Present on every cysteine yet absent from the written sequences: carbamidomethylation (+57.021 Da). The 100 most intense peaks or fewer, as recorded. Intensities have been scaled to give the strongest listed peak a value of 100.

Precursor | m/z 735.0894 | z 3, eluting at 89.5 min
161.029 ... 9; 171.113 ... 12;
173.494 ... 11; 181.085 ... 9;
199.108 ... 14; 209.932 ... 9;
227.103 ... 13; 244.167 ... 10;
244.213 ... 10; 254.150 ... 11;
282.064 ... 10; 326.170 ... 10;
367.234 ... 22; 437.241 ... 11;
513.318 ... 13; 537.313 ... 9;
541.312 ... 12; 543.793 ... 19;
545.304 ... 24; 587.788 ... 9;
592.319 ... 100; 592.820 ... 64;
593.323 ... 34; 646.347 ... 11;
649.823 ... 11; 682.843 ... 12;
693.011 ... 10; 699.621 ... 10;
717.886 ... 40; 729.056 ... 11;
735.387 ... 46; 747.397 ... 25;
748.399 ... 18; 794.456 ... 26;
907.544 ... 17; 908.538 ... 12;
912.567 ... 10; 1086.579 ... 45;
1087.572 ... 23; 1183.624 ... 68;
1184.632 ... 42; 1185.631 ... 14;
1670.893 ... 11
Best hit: WGALLPVGLIPPEITTPVSSR 0.90
Monoisotopic mass: 2202.2412 Da; Precursor mass error: +2.3 ppm; Share of listed intensity explained: 68%; Bonds covered: 8 of 20; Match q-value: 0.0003; Stretches of unproven order: W1-L5, P6-G8, P12-I14, P17-R21
Fragment assignments:
171.113	internal GL
199.108	internal TP
227.103	internal PE
254.150	internal PVG
367.234	internal LPVG
437.241	internal IPPE
513.318	a5
541.312	b5
543.793	y10^2+
545.304	y5
592.319	y11^2+
592.820	y11^2+ isotope
593.323	y11^2+ 2nd isotope
646.347	y6
747.397	y7
748.399	y7 isotope
794.456	b8
907.544	b9
1086.579	y10
1183.624	y11
1184.632	y11 isotope
1185.631	y11 2nd isotope

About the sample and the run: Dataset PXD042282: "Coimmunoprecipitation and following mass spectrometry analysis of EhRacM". organism=Entamoeba histolytica HM-1:IMSS. Recorded for this sample: strain: HM-1:IMSS; material: trophozoites; genotype: HA-EhRacM overexpression; treatment: DSP crosslinking; medium: BIS medium; extract: anti-HA co-immunoprecipitation eluate. The protease here was trypsin. The instrument in this experiment was Orbitrap Fusion Lumos.